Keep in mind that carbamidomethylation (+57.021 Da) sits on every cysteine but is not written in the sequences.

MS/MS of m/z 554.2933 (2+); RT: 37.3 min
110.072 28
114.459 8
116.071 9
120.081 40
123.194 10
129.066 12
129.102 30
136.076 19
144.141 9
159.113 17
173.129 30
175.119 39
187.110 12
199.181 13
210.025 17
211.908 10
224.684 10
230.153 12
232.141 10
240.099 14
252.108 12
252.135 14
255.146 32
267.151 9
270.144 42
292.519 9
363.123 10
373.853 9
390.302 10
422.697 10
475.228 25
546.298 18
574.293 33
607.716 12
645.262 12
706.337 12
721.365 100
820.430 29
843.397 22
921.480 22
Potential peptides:
  VSTVFVNEGR - 99%
Elemental formula: C48H78N14O16; Theoretical neutral mass: 1106.5720 Da; Precursor mass error: +0.0 ppm; Intensity explained: 47%; Cleavages seen: 7 of 9; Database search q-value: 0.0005
Annotation:
m/z 721.365: y6
m/z 270.144: b3-H2O
m/z 120.081: imm. F
m/z 175.119: y1
m/z 574.293: y5
m/z 820.430: y7
m/z 475.228: y4
m/z 921.480: y8
m/z 159.113: a2
m/z 187.110: b2
m/z 232.141: y2

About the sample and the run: Enzymatic digestion was performed using trypsin.